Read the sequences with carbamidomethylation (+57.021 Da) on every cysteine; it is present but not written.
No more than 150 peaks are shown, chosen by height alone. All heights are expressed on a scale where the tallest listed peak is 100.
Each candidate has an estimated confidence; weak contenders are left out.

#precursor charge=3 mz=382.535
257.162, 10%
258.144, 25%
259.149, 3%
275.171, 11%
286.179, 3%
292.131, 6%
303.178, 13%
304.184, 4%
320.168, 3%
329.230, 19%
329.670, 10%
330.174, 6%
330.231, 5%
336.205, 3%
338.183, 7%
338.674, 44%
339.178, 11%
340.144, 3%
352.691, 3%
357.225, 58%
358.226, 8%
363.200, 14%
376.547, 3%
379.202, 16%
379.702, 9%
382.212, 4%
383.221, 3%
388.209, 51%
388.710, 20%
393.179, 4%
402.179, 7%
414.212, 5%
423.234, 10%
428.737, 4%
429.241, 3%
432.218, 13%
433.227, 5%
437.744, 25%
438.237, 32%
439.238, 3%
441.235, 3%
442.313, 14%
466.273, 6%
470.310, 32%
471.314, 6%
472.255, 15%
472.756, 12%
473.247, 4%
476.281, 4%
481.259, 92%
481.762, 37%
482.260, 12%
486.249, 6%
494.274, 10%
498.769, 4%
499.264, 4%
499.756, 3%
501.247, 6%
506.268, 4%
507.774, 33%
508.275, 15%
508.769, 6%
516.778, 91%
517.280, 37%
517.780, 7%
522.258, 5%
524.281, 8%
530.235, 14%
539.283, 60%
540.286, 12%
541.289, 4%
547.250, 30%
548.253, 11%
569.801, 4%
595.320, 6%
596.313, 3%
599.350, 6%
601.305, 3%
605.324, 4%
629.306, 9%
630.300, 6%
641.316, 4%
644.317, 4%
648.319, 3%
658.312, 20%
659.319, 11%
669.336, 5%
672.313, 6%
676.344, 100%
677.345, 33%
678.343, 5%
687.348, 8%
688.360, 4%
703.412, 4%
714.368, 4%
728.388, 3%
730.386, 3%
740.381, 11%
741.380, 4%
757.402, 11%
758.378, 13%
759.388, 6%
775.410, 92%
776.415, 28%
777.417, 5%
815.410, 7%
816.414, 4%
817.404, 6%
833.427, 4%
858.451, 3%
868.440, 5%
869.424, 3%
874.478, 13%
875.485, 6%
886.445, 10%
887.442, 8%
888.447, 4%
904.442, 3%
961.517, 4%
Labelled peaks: {"303.178": "y2 +QR", "432.218": "y3 +E", "547.250": "y4 +D", "357.225": "b3 +RSL", "470.310": "b4 +L", "599.350": "b5 +E", "714.368": "b6 +D", "486.249": "b8++ +EQ", "414.212": "y3-H2O", "329.230": "a3", "442.313": "a4", "304.184": "y2 isotope", "330.231": "a3 isotope", "358.226": "b3 isotope", "471.314": "b4 isotope", "548.253": "y4 isotope"}
Sequences that fit:
#1 RSLLEDEQR - very likely, 90%
Mods: none
Calculated monoisotopic mass: 1144.5836 Da
Share of listed intensity explained: 15%
Bonds covered: 6 of 8
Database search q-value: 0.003
Order taken from the database: R1-L3

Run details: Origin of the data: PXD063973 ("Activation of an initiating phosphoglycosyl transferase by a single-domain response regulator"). Sample from Myxococcus xanthus DK 1622. Sample conditions: strain: DK1622 background; material: cells. Digestion was done with trypsin. Note that the data were acquired on Orbitrap Exploris 480 with HCD fragmentation.